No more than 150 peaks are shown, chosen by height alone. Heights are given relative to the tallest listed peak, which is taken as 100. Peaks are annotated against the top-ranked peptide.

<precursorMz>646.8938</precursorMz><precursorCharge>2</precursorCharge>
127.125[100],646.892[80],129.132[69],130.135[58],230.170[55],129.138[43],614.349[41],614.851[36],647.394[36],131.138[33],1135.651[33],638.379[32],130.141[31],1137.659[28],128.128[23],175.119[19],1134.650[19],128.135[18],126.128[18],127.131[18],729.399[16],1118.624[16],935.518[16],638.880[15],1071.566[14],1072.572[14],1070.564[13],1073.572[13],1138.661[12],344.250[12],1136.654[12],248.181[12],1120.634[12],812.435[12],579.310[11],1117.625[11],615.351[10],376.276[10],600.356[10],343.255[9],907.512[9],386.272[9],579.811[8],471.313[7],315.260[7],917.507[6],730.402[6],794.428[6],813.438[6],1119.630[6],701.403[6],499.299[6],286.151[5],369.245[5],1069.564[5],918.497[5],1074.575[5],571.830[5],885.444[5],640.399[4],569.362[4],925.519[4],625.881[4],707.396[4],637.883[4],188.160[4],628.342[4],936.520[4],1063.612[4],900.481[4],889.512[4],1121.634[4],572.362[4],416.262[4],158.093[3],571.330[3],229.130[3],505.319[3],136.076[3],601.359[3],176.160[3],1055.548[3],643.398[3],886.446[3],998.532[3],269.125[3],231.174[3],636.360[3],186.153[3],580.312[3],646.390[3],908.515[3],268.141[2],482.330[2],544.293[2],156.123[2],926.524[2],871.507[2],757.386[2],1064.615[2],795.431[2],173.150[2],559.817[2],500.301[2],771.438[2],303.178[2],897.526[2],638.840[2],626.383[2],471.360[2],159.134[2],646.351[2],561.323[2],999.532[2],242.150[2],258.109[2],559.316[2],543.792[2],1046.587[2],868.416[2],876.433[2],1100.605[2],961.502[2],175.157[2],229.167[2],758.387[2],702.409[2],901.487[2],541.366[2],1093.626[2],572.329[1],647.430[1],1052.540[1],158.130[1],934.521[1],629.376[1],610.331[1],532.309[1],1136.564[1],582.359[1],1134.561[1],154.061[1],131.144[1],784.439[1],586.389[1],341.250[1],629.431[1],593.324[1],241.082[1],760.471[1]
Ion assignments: 376.276 y1 +K(+229.16); 505.319 y2 +E; 636.360 y3 +M; 707.396 y4 +A; 794.428 y5 +S; 907.512 y6 +L; 386.272 b1 +(+229.16)-R; 586.389 b3 +LS; 917.507 b6 +AME; 482.330 b2-NH3; 569.362 b3-NH3; 640.399 b4-NH3; 771.438 b5-NH3; 900.481 b6-NH3; 471.360 a2; 889.512 a6; 637.883 parent-H2O^2+; 638.379 parent-NH3^2+; 646.892 parent^2+; 230.170 cleaved tag; 126.128 reporter; 127.125 reporter; 127.131 reporter; 128.128 reporter; 128.135 reporter; 129.132 reporter; 129.138 reporter; 130.135 reporter; 130.141 reporter; 131.138 reporter; 131.144 reporter; 231.174 cleaved tag isotope; 638.880 parent-NH3^2+ isotope; 647.394 parent^2+ isotope; 795.431 y5 isotope; 901.487 b6-NH3 isotope; 908.515 y6 isotope
Assignment: (+229.16)-RLSAMEK(+229.16)
Confidence in the match: almost certain
Modified residues: a TMT 6/10/11-plex tag on the N-terminus and a TMT 6/10/11-plex tag on K7
Elemental formula: C50[13C]8H103N13[15N]2O15S
Calculated monoisotopic mass: 1291.7688 Da
Matched intensity: 53%
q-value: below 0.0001
From protein: Myelin protein P0 (Mpz, P27573)
Probably mixed in: (+229.16)-LQEEM(+15.99)LQR/2 at m/z 646.35, with 175.119 y1; 303.178 y2; 416.262 y3; 471.313 b2; 600.356 b3; 729.399 b4; 876.433 b5

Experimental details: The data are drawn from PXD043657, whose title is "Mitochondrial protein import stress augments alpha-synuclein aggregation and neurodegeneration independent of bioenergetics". The sample was taken from Mus musculus. Conditions of this sample: material: spinal cord, Triton X-100 insoluble fraction; extract: 0.5% Triton X-100 insoluble fraction. The digestion used trypsin. Data acquired on Orbitrap Fusion Lumos.